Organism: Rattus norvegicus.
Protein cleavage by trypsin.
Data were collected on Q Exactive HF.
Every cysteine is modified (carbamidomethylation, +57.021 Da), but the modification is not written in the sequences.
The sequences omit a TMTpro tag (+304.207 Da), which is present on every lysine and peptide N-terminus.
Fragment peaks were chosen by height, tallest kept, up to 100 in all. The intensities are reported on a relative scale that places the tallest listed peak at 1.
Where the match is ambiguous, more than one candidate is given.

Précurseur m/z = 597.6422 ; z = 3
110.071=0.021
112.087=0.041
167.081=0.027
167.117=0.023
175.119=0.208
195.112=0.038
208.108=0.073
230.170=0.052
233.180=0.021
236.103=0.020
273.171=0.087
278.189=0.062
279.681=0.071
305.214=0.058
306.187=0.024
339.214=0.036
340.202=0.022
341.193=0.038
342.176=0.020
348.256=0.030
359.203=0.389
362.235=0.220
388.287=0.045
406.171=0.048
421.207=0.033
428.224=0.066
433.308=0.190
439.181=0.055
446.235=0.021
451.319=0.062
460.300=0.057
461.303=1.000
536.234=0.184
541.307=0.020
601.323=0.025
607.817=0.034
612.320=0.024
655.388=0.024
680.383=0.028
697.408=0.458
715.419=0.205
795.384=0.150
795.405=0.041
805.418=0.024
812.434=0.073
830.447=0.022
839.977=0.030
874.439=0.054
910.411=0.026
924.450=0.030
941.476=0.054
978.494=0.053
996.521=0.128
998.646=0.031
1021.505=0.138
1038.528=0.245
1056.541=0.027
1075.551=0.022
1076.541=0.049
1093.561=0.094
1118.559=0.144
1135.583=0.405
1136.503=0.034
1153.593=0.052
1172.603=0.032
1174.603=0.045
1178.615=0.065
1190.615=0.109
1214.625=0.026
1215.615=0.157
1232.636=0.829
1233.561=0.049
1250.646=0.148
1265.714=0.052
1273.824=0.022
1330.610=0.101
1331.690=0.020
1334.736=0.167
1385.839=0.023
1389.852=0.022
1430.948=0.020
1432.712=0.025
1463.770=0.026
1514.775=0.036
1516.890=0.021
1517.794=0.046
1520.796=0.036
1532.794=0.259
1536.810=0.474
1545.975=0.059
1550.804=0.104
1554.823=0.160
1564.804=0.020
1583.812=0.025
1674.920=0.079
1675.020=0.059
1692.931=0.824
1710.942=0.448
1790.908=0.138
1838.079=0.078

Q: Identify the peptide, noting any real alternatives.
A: {"GVPPPEDLRS[Phospho]PSR": "99%"}

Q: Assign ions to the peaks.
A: 175.119 = y1, 359.203 = y3, 795.384 = y6, 910.411 = y7, 1136.503 = y9, 1233.561 = y10, 1330.610 = y11, 362.235 = b1, 461.303 = b2, 996.521 = b7, 1265.714 = b9, 1432.712 = b10, 341.193 = y3-H2O, 342.176 = y3-NH3, 428.224 = y4-H3PO4, 697.408 = y6-H3PO4, 812.434 = y7-H3PO4, 941.476 = y8-H3PO4, 1038.528 = y9-H3PO4, 1135.583 = y10-H3PO4, 1232.636 = y11-H3PO4, 1334.736 = b10-H3PO4, 433.308 = a2, 1790.908 = precursor, 167.117 = int. PP-CO, 195.112 = int. PP, 421.207 = int. PPPE, 439.181 = int. PPED, 536.234 = int. PPPED, 112.087 = imm R-NH3, 305.214 = cleaved tag

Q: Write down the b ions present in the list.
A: b1, b2, b7, b9 and b10.

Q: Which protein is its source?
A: Pleckstrin homology domain containing A6 (Plekha6, A0A8I6AI30), residues 325 to 337.